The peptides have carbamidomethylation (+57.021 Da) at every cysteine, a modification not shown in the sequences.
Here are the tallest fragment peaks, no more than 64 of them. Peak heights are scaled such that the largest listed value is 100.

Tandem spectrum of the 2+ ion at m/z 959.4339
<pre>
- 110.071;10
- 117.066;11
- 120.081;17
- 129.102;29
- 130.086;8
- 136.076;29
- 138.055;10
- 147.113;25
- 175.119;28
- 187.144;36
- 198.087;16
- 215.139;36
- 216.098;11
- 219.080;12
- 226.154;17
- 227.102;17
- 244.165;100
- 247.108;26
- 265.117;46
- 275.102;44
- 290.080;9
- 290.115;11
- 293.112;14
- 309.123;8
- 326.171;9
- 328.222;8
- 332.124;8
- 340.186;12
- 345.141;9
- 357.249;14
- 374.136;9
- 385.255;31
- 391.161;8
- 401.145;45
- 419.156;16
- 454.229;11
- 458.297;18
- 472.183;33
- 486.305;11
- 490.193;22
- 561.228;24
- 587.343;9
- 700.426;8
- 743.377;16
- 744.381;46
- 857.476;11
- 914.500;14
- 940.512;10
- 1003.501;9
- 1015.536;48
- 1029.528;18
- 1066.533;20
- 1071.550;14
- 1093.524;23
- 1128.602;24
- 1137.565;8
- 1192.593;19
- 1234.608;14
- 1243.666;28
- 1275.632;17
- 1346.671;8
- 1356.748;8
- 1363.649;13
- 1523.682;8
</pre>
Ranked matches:
1) EYGSAAM[+15.9949]VDMM[+15.9949]LETLPK - 0.50
2) EYGSAAM[+15.9949]VDM[+15.9949]MLETLPK - 0.45
These differ only in where the modification sits.
Observed mass: 1916.853 Da
Peak annotations (best match): 244.17 -> y2; 265.12 -> a2; 275.10 -> b2-H2O; 136.08 -> imm(Y); 129.10 -> y1-H2O; 147.11 -> y1; 561.23 -> b6-H2O; 1128.60 -> y10-CH4SO; 1093.52 -> y9; 490.19 -> b5-H2O; 1192.59 -> y10; 458.30 -> y4; 1029.53 -> y9-CH4SO; 226.15 -> y2-H2O; 1275.63 -> y11-CH4SO; 419.16 -> b4-H2O; 198.09 -> int. GSA-H2O; 293.11 -> b2; 357.25 -> y3; 914.50 -> y8-CH4SO; 216.10 -> int. GSA; 290.12 -> int. AAM[+15.9949]; 587.34 -> y5; 130.09 -> y1-NH3; 700.43 -> y6; 332.12 -> b3-H2O; 1346.67 -> y12-CH4SO

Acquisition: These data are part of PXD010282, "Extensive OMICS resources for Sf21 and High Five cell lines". The study's record names Spodoptera frugiperda and Trichoplusia ni. The digest was prepared with trypsin. Processing: isotope clusters collapsed and converted to charge 1; other peaks left as measured.